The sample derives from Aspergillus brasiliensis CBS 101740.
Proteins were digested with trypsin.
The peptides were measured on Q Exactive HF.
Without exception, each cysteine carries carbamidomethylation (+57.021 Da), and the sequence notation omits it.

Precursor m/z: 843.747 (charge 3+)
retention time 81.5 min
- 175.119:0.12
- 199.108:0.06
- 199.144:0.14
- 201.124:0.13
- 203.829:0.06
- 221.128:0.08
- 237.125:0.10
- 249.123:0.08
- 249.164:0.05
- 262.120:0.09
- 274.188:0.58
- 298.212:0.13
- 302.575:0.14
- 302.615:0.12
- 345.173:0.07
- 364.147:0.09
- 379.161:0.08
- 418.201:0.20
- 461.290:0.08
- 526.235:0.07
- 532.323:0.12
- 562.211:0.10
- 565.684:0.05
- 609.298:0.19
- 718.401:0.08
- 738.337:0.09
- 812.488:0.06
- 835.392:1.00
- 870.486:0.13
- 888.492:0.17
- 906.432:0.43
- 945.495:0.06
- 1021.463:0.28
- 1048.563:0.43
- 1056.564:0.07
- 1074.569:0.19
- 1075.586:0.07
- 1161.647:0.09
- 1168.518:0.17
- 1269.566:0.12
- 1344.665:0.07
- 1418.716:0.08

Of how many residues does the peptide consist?
It has 21 residues.

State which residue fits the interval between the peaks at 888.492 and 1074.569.
Measured gap 186.077 versus residue mass 186.079: a match to tryptophan (W).

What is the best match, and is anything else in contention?
1. EVQPIHLAWWTFDAPEGYDVR (0.99)

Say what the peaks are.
{"y7": 835.392, "y2": 274.188, "y8": 906.432, "y9": 1021.463, "y7++": 418.201, "b9": 1074.569, "y5": 609.298, "b8": 888.492, "y10": 1168.518, "b8-H2O": 870.486, "a2": 201.124, "y11": 1269.566, "y1": 175.119, "PIHLA internal": 532.323, "PEGYD internal": 562.211, "y6": 738.337, "TFD internal": 364.147, "TF internal": 249.123, "PIHLAW internal": 718.401, "PIHL internal": 461.290, "TF-CO internal": 221.128, "b9-H2O": 1056.564, "b11-NH3": 1344.665}

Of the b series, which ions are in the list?
b8 and b9.